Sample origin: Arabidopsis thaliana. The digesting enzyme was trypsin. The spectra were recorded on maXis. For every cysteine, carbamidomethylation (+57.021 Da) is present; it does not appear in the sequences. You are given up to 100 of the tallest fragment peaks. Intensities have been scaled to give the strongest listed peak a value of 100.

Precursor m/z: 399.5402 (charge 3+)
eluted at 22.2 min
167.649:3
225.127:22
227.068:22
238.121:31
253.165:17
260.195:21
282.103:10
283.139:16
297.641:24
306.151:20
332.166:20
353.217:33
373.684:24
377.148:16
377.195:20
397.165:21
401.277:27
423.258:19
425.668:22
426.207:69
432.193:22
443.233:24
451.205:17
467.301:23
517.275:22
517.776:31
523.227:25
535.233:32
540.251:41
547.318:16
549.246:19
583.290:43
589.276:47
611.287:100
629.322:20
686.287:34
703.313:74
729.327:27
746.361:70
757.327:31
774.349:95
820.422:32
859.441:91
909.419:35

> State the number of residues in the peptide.
It contains 10 residues.

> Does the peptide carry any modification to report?
No modifications to list.

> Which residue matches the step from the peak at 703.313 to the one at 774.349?
Subtraction gives 71.036, which matches the residue mass of alanine (A) (71.037).

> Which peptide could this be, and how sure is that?
YGRPDNAYLK (0.99)

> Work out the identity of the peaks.
774.35 = b7, 703.31 = b6, 746.36 = a7, 426.21 = internal-GRPD, 589.28 = b5, 686.29 = b6-NH3, 820.42 = y7, 757.33 = b7-NH3, 517.28 = y9^2+, 260.20 = y2, 377.20 = b3, 423.26 = y3

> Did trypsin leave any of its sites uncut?
No missed sites.

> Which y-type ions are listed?
y2, y3, y7 and y9.

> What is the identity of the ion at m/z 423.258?
Ion y3 is the peak at m/z 423.258: the last 3 residues (YLK), charge 1+.